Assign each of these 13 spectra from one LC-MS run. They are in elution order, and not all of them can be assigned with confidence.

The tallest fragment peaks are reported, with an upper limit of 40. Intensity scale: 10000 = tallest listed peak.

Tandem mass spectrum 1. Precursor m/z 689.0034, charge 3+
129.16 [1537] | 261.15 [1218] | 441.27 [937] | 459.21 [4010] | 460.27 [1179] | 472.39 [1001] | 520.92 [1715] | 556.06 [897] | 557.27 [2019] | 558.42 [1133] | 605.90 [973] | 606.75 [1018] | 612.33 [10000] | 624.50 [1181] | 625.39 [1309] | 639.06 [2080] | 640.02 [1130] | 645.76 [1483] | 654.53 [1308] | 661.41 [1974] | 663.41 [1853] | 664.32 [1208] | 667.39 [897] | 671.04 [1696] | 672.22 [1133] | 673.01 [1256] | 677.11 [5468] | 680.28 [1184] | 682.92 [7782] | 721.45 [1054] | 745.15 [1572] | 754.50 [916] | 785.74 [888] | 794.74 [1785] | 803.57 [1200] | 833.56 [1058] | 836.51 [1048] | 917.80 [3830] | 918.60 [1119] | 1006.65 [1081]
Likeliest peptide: ETPAHRHNDGLDYVPTNK as its M+1 isotope (confidence 99%)
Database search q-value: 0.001
Measured neutral mass: 2063.988 Da (M+1 peak)
Marked peaks:
mz,ion
129.16,y1-H2O
261.15,y2
441.27,y4-H2O
459.21,y4
460.27,y4 M+1
472.39,b8++
520.92,b9-H2O++
556.06,y14+++
605.90,b11-H2O++
612.33,y16+++
645.76,y17+++
663.41,b12-H2O++
682.92,parent-H2O+++
721.45,y6
803.57,b14++
833.56,y14++
836.51,y7
917.80,y16++
1006.65,y9

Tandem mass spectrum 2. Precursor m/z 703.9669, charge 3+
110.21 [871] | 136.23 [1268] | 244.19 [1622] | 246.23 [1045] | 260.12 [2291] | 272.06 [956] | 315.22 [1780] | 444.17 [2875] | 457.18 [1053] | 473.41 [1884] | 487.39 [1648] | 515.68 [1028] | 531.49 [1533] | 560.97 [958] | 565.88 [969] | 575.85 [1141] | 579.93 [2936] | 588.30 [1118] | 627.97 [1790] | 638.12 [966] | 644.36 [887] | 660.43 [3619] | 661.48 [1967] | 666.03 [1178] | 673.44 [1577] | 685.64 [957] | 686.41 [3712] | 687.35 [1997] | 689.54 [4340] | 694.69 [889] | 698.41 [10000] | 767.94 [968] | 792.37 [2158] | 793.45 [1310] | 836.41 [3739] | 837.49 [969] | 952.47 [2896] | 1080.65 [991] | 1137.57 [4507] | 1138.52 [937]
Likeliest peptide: [Carbamyl]-ADREGTYHGQC[Carbamidomethyl]SELC[Carbamidomethyl]GAR (confidence 55%)
Measured neutral mass: 2108.879 Da
Marked peaks:
mz,ion
110.21,immonium H
136.23,immonium Y
246.23,y2
487.39,b8++
515.68,b9++
575.85,y15+++
579.93,b10++
627.97,y16+++
638.12,y11++
666.03,y17+++
673.44,b6
698.41,parent-H2O+++
767.94,b13++
792.37,y7
793.45,y7 M+1
836.41,b7
837.49,b7 M+1
952.47,y8
1080.65,y9
1137.57,y10
1138.52,y10 M+1

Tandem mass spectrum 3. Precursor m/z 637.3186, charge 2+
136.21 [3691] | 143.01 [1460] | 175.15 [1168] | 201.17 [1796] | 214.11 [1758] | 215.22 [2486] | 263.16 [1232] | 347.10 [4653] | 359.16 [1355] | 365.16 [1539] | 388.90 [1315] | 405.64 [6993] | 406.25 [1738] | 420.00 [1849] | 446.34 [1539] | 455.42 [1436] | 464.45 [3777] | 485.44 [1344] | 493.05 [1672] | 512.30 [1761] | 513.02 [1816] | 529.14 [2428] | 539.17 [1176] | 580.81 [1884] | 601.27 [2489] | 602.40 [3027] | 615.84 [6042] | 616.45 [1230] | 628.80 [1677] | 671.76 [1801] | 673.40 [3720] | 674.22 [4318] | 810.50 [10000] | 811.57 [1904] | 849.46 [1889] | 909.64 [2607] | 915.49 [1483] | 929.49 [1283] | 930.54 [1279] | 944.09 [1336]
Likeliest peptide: [Carbamyl]-ASYVHANEALR (confidence 75%)
Measured neutral mass: 1272.623 Da
Marked peaks:
mz,ion
136.21,immonium Y
175.15,y1
347.10,b3-H2O
359.16,y3
365.16,b3
405.64,y7++
446.34,b4-H2O
455.42,y8++
464.45,b4
601.27,b5
602.40,y5
673.40,y6
810.50,y7
811.57,y7 M+1
909.64,y8
915.49,b8

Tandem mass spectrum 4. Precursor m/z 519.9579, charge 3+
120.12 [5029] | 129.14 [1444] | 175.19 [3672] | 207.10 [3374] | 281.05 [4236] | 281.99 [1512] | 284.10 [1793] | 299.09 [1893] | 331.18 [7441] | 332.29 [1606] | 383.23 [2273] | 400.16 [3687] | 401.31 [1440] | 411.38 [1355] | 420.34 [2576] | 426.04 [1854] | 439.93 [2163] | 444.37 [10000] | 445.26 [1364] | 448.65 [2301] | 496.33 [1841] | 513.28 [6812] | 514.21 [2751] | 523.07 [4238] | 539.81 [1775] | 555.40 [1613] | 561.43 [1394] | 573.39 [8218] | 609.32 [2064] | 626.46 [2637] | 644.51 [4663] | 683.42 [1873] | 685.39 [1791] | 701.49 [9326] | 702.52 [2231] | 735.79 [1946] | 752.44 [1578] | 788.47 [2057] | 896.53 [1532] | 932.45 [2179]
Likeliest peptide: [Carbamidomethyl]-DKVIIGSSGAELGVR (confidence 75%)
Measured neutral mass: 1556.852 Da
Marked peaks:
mz,ion
175.19,y1
284.10,b2-NH3
331.18,y3
383.23,b3-NH3
400.16,b3
420.34,b8-H2O++
444.37,y4
445.26,y4 M+1
496.33,b4-NH3
513.28,b4
514.21,b4 M+1
523.07,y11++
555.40,y5-H2O
573.39,y5
609.32,b5-NH3
626.46,b5
644.51,y6
683.42,b6
701.49,y7
702.52,y7 M+1
752.44,b7-H2O
788.47,y8
896.53,b9-H2O
932.45,y10

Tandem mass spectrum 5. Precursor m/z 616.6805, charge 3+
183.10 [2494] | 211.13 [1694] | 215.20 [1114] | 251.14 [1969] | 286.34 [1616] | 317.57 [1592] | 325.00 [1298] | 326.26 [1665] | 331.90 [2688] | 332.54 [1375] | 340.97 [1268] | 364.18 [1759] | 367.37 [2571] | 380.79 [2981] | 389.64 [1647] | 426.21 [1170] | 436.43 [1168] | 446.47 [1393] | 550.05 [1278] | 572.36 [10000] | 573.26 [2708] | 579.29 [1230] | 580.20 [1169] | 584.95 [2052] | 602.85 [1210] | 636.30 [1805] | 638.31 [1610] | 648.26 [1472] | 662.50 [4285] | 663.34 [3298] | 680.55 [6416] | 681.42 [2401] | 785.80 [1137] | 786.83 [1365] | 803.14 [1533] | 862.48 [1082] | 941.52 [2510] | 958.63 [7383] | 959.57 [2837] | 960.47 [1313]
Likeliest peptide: IHITGGTPLN[Deamidated]GTIPISGAK (confidence 70%)
Measured neutral mass: 1847.020 Da
Marked peaks:
mz,ion
251.14,b2
340.97,b7++
364.18,b3
572.36,y6
573.26,y6 M+1
579.29,b6 or y18+++
584.95,y12++
662.50,b7-H2O
680.55,b7
681.42,b7 M+1
958.63,y10
959.57,y10 M+1

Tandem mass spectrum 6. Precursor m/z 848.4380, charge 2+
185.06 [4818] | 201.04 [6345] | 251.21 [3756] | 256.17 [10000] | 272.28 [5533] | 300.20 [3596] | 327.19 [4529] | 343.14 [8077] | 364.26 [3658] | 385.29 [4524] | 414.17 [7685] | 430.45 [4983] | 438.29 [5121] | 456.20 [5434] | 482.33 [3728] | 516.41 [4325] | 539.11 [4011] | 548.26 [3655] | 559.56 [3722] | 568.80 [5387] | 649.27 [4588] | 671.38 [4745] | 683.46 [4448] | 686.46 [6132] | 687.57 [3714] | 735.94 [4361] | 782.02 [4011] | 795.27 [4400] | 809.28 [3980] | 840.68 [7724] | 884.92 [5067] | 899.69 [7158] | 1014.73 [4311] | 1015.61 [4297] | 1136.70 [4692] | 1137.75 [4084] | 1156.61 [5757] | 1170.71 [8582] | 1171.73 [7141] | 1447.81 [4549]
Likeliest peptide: AGPFGQGAPEPVMALPR as its M+1 isotope (confidence 70%)
Measured neutral mass: 1694.861 Da (M+1 peak)
Marked peaks:
mz,ion
272.28,y2
385.29,y3
430.45,b5
438.29,y4-H2O
456.20,y4
686.46,y6 or b8

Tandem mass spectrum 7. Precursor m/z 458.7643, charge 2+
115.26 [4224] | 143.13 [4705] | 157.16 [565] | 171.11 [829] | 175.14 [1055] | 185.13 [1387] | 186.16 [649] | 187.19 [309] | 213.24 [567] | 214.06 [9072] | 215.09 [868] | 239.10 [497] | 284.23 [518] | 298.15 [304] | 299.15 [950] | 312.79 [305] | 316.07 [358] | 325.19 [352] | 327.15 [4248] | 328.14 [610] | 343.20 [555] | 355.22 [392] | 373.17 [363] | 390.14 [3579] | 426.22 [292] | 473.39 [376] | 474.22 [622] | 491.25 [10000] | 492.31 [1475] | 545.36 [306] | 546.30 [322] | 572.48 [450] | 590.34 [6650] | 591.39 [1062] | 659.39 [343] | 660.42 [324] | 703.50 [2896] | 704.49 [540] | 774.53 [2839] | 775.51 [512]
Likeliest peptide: [Carbamyl]-VALVTGGTR (confidence 90%)
Error: +0.3 ppm
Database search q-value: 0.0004
Measured neutral mass: 915.514 Da
Marked peaks:
mz,ion
115.26,a1
143.13,b1
157.16,y1-H2O
175.14,y1
214.06,b2
299.15,a3
316.07,y3-NH3
327.15,b3
373.17,y4-NH3
390.14,y4
426.22,b4
473.39,y5-H2O
474.22,y5-NH3
491.25,y5
492.31,y5 M+1
590.34,y6
591.39,y6 M+1
703.50,y7
704.49,y7 M+1
774.53,y8
775.51,y8 M+1

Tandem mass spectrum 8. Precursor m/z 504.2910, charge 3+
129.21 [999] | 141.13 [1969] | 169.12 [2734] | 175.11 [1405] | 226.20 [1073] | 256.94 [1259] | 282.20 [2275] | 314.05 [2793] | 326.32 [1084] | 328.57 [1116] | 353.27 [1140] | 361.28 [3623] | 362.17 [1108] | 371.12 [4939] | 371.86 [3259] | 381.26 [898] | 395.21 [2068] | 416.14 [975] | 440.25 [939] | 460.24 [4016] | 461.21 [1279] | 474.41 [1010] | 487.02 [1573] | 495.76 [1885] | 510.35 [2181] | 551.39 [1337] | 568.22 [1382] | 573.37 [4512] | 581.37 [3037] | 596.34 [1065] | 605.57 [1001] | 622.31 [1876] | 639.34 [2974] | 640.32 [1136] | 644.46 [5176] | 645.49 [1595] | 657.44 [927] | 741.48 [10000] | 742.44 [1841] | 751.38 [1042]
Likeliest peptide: [Carbamyl]-AKEIATLPAIVGER (confidence 50%); alternatively AK[Carbamyl]EIATLPAIVGER (confidence 35%)
Species: Methylorubrum extorquens
Measured neutral mass: 1509.851 Da
Marked peaks, taking the likeliest candidate:
mz,ion
175.11,y1
226.20,b2-NH3
361.28,y3
362.17,y3 M+1
371.12,y7++
460.24,y4
461.21,y4 M+1
573.37,y5
639.34,b6-H2O
644.46,y6
645.49,y6 M+1
657.44,b6
741.48,y7
742.44,y7 M+1

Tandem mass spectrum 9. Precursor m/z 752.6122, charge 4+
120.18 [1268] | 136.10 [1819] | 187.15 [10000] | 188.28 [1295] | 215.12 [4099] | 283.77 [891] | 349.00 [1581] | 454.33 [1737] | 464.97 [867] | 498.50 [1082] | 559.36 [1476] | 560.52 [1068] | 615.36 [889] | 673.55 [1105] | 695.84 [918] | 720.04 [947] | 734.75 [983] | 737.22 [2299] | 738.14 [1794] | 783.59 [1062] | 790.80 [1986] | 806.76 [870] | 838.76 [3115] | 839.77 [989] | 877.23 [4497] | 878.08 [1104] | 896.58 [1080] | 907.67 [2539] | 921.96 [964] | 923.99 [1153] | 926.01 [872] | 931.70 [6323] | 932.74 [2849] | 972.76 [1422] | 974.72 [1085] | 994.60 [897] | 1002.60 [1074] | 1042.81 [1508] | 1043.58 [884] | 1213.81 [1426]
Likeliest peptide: TLYDSVNEHTVC[Carbamidomethyl]NFLAFSPHNPSSIR as its M+2 isotope (confidence 95%)
Species: Methylorubrum extorquens
Measured neutral mass: 3006.420 Da (M+2 peak)
Marked peaks:
mz,ion
120.18,immonium F
136.10,immonium Y
187.15,a2
215.12,b2
454.33,y8++
559.36,y5
673.55,y6
737.22,y13++
838.76,y22+++
877.23,y23+++
907.67,y8
994.60,y9
1042.81,y18++
1213.81,y21++

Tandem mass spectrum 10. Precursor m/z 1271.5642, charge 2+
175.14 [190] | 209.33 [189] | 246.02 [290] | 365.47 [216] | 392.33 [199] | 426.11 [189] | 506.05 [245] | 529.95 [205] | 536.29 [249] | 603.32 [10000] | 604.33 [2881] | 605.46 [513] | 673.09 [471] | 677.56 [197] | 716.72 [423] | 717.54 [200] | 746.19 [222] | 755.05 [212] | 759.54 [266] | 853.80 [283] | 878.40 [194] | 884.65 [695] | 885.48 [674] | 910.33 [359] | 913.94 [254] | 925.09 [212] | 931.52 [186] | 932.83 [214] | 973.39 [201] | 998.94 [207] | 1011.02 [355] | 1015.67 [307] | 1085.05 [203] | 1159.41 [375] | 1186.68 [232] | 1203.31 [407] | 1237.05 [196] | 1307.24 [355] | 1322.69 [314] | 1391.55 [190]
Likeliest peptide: DEFFESDTDSANANNPALPPYAR as its M+1 isotope (confidence 90%)
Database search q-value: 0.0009
Species: Methylorubrum extorquens
Measured neutral mass: 2541.114 Da (M+1 peak)
Marked peaks:
mz,ion
175.14,y1
246.02,y2
506.05,y4
603.32,y5
604.33,y5 M+1
755.05,b6

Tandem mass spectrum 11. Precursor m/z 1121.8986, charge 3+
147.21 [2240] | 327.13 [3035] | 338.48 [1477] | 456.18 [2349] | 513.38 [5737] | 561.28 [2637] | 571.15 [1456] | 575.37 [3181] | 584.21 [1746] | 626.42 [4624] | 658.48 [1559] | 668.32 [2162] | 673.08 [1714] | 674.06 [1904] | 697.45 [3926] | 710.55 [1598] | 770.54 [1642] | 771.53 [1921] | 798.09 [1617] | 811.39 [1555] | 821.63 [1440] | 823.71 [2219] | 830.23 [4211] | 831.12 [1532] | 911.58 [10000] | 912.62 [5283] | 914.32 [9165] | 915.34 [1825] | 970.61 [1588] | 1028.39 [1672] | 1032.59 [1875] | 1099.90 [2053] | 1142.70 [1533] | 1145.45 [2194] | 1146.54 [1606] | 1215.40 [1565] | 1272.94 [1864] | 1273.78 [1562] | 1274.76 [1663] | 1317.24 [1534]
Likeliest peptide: RDAAVLTLAPSAAGEIPAPTDEALTTYYENNK as its M+1 isotope (confidence 75%); alternatively RDAAVLTLAPSAAGEIPAPTDEALTTYYENN[Deamidated]K (confidence 10%)
Species: Methylorubrum extorquens
Measured neutral mass: 3362.674 Da (M+1 peak)
Marked peaks, taking the likeliest candidate:
mz,ion
147.21,y1
456.18,b9++
513.38,b5
584.21,b12++
626.42,b6
830.23,y6 or y14++
911.58,b9
912.62,b9 M+1
914.32,y16++
970.61,y17++
1032.59,y8

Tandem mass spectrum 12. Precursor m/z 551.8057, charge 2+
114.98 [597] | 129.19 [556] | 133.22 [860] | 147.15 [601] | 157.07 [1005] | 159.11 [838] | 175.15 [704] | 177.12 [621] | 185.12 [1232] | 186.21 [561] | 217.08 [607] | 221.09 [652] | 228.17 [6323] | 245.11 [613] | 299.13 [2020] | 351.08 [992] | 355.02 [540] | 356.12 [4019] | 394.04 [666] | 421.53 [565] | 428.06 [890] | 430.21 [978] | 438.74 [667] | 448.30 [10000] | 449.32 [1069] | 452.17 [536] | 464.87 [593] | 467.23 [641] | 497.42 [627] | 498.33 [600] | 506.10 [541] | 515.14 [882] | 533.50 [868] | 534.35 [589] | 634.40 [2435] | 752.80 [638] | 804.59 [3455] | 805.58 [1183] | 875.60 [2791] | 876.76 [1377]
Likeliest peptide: [Carbamyl]-AIAGIWPFGK (confidence 90%)
Error: -0.2 ppm
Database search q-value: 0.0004
Measured neutral mass: 1101.597 Da
Marked peaks:
mz,ion
114.98,b1
129.19,y1-H2O
147.15,y1
159.11,immonium W
228.17,b2
299.13,b3
351.08,y3
356.12,b4
430.21,y4-H2O
448.30,y4
449.32,y4 M+1
634.40,y5
804.59,y7
805.58,y7 M+1
875.60,y8
876.76,y8 M+1

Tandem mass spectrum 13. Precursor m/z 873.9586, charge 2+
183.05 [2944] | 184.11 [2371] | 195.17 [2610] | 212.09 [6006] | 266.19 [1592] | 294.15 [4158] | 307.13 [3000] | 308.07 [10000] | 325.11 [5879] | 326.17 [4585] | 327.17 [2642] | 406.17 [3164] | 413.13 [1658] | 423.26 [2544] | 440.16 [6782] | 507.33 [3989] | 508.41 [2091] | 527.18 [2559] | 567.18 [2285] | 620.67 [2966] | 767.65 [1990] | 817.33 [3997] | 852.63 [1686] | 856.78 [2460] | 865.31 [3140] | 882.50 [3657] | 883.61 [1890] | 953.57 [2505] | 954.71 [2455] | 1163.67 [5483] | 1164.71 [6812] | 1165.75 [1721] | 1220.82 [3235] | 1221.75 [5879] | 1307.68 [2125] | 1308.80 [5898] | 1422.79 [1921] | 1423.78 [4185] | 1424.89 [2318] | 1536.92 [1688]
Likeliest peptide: NPLDSGPLADFINVFK (confidence 99%)
Error: +2.2 ppm
Measured neutral mass: 1745.903 Da
Marked peaks:
mz,ion
195.17,b2-NH3
212.09,b2
294.15,y2
307.13,b3-H2O
308.07,b3-NH3
325.11,b3
423.26,b4-NH3
440.16,b4
507.33,y4
527.18,b5
567.18,b6-NH3
620.67,y5
767.65,y6
817.33,y15++
882.50,y7
883.61,y7 M+1
953.57,y8
1163.67,y10
1220.82,y11
1307.68,y12
1422.79,y13

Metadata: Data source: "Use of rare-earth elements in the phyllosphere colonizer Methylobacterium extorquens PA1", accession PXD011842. Taxonomy: Methylorubrum extorquens PA1. The sample: strain: PA1; material: bacterial cells. Proteins were subjected to digestion with trypsin. The spectra come from Orbitrap Fusion, and fragmentation was by HCD. Fragments were measured at unit resolution, so match them within 0.5 m/z.